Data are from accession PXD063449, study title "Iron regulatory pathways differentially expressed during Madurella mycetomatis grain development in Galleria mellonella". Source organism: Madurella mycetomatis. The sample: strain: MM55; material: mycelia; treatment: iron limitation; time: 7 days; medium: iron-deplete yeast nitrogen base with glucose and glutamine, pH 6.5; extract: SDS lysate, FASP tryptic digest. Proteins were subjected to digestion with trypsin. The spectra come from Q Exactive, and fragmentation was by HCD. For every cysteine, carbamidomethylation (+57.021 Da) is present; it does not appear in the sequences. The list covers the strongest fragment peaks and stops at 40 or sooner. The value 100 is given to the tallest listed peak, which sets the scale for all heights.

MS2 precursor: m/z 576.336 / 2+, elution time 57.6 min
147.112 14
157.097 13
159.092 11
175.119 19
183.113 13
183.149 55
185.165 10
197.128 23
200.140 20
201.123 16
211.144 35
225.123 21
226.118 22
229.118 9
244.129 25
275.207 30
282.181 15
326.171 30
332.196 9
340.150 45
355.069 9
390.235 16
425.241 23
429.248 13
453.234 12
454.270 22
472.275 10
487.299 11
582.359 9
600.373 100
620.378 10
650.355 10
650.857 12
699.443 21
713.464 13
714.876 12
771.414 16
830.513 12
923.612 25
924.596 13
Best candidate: [Gln->pyro-Glu]-QLDLVPLDKK
Match confidence: firm
Molecular formula: C53H90N12O16; Calculated monoisotopic mass: 1150.6598 Da; Source protein: Eukaryotic translation initiation factor 3 subunit B (PRT1, A0A175VUQ0); Residues: 109-118; Organism: Madurella mycetomatis; Observed mass: 1150.657 Da; Stretches of unproven order: Q1-L2, P6-L7
Assignments:
| m/z | ion |
|---|---|
| 147.11 | y1 |
| 197.13 | a2 |
| 225.12 | b2 |
| 275.21 | y2 |
| 326.17 | int PLD |
| 340.15 | b3 |
| 390.24 | y3 |
| 425.24 | a4 |
| 453.23 | b4 |
| 582.36 | y5-H2O |
| 600.37 | y5 |
| 699.44 | y6 |